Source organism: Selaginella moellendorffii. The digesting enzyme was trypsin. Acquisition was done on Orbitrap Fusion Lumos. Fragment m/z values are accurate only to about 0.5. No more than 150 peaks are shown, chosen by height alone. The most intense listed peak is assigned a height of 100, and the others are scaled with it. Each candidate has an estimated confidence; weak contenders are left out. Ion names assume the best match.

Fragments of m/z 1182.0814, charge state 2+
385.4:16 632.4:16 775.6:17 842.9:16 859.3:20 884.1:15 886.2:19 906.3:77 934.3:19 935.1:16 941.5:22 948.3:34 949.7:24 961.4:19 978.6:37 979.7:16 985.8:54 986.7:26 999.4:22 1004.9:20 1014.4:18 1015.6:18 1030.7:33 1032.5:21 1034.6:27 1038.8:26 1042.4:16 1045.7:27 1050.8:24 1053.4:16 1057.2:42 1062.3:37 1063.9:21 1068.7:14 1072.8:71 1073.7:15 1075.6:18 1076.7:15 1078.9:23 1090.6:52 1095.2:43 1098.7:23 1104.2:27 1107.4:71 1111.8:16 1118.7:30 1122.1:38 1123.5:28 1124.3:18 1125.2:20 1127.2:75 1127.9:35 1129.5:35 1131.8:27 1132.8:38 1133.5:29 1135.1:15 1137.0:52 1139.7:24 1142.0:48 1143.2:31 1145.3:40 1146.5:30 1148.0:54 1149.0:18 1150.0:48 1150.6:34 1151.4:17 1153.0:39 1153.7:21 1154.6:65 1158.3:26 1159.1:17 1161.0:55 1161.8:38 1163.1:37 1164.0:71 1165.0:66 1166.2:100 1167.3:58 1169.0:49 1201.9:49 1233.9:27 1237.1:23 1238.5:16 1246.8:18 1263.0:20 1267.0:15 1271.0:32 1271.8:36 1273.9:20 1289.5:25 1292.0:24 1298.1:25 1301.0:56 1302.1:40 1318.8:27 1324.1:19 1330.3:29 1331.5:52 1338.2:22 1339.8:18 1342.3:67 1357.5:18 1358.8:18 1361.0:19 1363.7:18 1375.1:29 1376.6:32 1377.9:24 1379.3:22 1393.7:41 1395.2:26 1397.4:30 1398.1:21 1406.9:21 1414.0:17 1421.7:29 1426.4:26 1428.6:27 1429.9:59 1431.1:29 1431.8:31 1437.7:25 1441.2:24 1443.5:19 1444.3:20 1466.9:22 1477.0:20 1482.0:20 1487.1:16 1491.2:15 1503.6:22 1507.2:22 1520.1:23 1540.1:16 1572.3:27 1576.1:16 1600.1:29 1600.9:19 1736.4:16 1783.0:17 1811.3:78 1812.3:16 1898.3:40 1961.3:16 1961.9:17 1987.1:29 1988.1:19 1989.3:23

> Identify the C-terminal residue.
Arginine (R).

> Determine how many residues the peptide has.
It contains 21 residues.

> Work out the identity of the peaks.
385.4: y3+ +LPR
775.6: y6+ +FQD
985.8: y8+ +PI
1072.8: y9+ +S
1201.9: y10+ +E
1301.0: y11+ +V
1429.9: y12+ +E
1600.1: y14+ +GL
1811.3: y16+ +PN
906.3: y16++
1898.3: y17+ +S
949.7: y17++
1292.0: b12+
632.4: b6-H2O+
1045.7: b10-H2O+
1273.9: b12-H2O+
986.7: y8+ M+1
1073.7: y9+ M+1
1302.1: y11+ M+1
1431.1: y12+ M+1
1600.9: y14+ M+1
1812.3: y16+ M+1

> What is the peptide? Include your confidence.
SSQYSPNGLEVESPIFQDLPR (prob. 99%)

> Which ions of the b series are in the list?
b12.

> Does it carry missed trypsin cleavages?
No.

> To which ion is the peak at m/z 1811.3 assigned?
The peak at m/z 1811.3 belongs to y16+, i.e. the last 16 residues (PNGLEVESPIFQDLPR), charge 1+.